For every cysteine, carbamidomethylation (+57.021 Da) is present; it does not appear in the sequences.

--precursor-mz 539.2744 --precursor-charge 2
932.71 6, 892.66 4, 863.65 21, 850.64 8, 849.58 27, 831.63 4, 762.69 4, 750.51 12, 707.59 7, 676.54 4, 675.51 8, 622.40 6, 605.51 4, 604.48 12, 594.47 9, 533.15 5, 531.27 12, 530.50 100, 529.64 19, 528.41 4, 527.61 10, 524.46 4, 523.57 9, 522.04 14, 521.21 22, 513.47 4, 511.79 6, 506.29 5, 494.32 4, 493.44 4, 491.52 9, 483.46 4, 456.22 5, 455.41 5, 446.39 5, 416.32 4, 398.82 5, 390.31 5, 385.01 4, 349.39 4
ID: LDSSALTGEGK
Conf.: confident
Alternative assignments: n/a
Mods: none
Formula: C44H76N12O19
Theoretical neutral mass: 1076.5350 Da
Mass error: -0.7 ppm
Matched intensity: 45%
Neutral mass: 1076.534 Da
Ion assignments:
390.31 y(4)
446.39 a(5)
491.52 y(5)
530.50 p-H2O++
604.48 y(6)
605.51 y(6) M+1
675.51 y(7)
676.54 y(7) M+1
831.63 y(9)-H2O
849.58 y(9)
850.64 y(9) M+1

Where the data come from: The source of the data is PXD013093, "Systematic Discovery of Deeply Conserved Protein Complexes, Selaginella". Species sampled: Selaginella moellendorffii. The sample: run type: fraction series; material: green tissue; extract: native protein extract, size exclusion chromatography; fraction: SEC fraction 30. For digestion, trypsin was used. The measurements were made on Orbitrap Fusion Lumos. MS2 resolution: low (0.5 m/z tolerance).